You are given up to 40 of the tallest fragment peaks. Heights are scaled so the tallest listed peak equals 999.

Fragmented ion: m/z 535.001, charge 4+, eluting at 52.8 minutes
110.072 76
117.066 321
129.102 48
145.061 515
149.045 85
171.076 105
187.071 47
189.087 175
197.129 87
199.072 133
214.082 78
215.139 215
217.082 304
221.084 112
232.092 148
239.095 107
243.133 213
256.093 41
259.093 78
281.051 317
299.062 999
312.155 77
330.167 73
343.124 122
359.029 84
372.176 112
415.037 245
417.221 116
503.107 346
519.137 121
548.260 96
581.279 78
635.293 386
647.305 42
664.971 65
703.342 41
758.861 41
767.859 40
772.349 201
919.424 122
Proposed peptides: {"SGSELEELMNKFHSMNQR": 0.99}
Bond coverage: 10 of 17; Source protein: Epidermal growth factor receptor kinase substrate 8-like protein 2 (EPS8L2, Q9H6S3)
Explained peaks:
mz,ion
417.221,y3
548.260,y4
635.293,y5
772.349,y6
919.424,y7
581.279,y9++
703.342,y11++
767.859,y12++
664.971,y16+++
145.061,b2
232.092,b3
758.861,y12-H2O++
214.082,b3-H2O
343.124,b4-H2O
117.066,a2
312.155,int(SEL-H2O)
330.167,int(SEL)
372.176,int(ELE)
110.072,Imm-H

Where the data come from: The sample under study is from Homo sapiens. The fragmentation method was HCD.